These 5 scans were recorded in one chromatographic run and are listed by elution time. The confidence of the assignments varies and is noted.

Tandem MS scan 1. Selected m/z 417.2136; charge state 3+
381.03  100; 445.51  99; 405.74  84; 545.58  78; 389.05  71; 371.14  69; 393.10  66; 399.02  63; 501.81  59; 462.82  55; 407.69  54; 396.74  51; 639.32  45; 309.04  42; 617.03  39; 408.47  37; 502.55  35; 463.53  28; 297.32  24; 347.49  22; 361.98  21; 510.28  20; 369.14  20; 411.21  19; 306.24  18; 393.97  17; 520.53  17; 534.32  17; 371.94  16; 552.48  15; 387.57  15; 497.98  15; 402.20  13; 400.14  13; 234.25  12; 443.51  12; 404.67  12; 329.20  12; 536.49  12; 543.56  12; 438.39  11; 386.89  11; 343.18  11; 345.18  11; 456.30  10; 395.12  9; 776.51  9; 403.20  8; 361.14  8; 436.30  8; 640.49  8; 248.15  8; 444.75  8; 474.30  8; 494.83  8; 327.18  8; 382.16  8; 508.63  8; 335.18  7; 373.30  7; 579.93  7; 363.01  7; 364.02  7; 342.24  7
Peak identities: y7++ = 445.51; y9++ = 545.58; y6++ = 389.05; b6++ = 371.14; y8++ = 501.81; y5 = 639.32; b5-H2O++ or y7+++ = 297.32; y4 = 510.28; b5++ = 306.24; b9++ = 552.48; y2 = 234.25; b3-H2O = 343.18; b4-H2O = 456.30; y6 = 776.51; b3 = 361.14; y5 iso1 = 640.49; b2 = 248.15; b4 = 474.30; b8++ = 508.63; y8+++ = 335.18
Peptide call: C(cam)SIIHEYISK, probability 0.99
Modified residues: carbamidomethylation on C1
Formula: C55H88N14O17S
Mass error: +1.4 ppm
Intensity explained: 36%
Observed mass: 1248.619 Da

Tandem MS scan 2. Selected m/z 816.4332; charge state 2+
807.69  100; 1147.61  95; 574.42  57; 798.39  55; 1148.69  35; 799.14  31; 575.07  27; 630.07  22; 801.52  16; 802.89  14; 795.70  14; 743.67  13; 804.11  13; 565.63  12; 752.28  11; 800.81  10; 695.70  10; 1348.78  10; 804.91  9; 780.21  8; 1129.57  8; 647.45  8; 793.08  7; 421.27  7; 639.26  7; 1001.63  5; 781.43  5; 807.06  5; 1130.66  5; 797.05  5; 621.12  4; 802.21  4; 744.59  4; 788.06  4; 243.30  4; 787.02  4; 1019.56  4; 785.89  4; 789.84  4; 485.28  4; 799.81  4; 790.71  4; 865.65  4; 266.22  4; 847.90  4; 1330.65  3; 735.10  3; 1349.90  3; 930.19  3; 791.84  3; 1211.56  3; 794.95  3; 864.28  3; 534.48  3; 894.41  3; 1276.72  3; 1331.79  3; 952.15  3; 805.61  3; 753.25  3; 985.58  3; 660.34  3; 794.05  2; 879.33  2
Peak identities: precursor-H2O++ = 807.69; y10 = 1147.61; y10++ = 574.42; y10 iso1 = 1148.69; y11-H2O++ = 630.07; y13++ = 752.28; y12++ = 695.70; b12 = 1348.78; y10-H2O = 1129.57; y5 = 647.45; y3 = 421.27; b6 = 639.26; b2 = 243.30; b4 = 485.28; y2-H2O = 266.22; b12-H2O = 1330.65; b12 iso1 = 1349.90; b11 = 1211.56; y4 = 534.48; y11 = 1276.72; b12-H2O iso1 = 1331.79; b9 = 985.58
Peptide call: ELLEPGC(cam)SVLLHHK, probability 0.99
Modified residues: carbamidomethylation on C7
Formula: C72H118N20O21S
Mass error: +1.1 ppm
Intensity explained: 54%
Observed mass: 1630.852 Da

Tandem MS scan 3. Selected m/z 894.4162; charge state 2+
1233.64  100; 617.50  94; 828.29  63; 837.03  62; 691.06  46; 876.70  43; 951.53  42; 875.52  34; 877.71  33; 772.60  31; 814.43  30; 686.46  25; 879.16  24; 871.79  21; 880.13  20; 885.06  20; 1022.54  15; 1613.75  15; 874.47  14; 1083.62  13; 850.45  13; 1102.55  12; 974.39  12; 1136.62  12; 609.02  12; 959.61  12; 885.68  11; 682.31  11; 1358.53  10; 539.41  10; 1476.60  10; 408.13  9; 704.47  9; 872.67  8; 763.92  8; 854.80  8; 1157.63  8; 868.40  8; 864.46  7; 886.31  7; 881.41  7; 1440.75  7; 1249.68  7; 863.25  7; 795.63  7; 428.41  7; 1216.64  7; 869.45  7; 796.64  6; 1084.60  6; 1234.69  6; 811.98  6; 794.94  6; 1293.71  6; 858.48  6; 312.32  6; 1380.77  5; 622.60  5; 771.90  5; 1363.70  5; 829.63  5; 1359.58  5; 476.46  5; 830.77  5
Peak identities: y10 = 1233.64; y10++ = 617.50; y13++ = 837.03; y11++ = 691.06; y7 = 951.53; y12++ = 772.60; y6 = 814.43; y5 = 686.46; y8 = 1022.54; b13 = 1613.75; b9 = 1102.55; b8 = 974.39; y9 = 1136.62; precursor-H2O++ = 885.68; b11++ = 682.31; y4 = 539.41; b12 = 1476.60; b3 = 408.13; b10 = 1249.68; y10-NH3 = 1216.64; y10 iso1 = 1234.69; y2 = 312.32; y11 = 1380.77; y7++ = 476.46
Peptide call: DEYFPNAHQFNIHR, probability 0.99
Modified residues: none
Formula: C81H110N24O23
Mass error: +0.2 ppm
Intensity explained: 54%
Observed mass: 1786.818 Da

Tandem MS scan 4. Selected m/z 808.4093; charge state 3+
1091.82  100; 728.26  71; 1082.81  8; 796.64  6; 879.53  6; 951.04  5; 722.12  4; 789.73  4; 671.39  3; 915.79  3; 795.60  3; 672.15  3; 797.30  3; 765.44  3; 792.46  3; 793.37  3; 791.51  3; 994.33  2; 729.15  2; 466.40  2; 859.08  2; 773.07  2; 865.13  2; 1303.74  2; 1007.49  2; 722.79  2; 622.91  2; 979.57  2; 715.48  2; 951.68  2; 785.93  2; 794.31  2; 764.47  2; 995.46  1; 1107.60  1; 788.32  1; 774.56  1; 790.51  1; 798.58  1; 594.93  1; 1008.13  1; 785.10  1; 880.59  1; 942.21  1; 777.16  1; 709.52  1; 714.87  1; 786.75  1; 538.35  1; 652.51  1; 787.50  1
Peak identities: y19++ = 1091.82; y19+++ = 728.26; y13++ = 796.64; y7 = 879.53; y16++ = 951.04; y11++ = 671.39; y15++ = 915.79; y3 = 466.40; b14++ = 773.07; y14++ = 865.13; y17++ = 1007.49; y7 iso1 = 880.59
Peptide call: LQPAIATHYSPHLDGLQDYQR, probability 0.99
Modified residues: none
Formula: C108H163N31O33
Mass error: +1.3 ppm
Intensity explained: 72%
Observed mass: 2422.206 Da

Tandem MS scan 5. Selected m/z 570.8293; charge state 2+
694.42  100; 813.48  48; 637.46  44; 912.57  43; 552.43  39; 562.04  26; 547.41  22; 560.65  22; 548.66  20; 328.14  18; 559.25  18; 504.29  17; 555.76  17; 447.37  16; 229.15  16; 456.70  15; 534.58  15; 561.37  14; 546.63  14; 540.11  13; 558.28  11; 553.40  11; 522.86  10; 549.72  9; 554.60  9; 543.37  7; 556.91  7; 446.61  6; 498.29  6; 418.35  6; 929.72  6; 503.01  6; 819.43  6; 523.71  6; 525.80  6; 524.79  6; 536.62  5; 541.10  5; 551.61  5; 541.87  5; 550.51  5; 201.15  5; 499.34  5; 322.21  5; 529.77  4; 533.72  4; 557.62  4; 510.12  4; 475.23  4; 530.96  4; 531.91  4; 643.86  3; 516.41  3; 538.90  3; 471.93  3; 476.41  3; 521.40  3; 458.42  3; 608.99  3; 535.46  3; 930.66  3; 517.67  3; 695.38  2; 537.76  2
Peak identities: no assignments
Peptide call: no reliable match
Observed mass: 1139.644 Da

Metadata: The sample derives from Saccharomyces cerevisiae. Sample conditions: run type: fraction series; material: mother cells; time: one synchronized cell cycle from virgin G1 cells; fraction: 13. Protein digestion was performed with trypsin. MS/MS acquired on LTQ Orbitrap. Fragment tolerance: 0.5 m/z.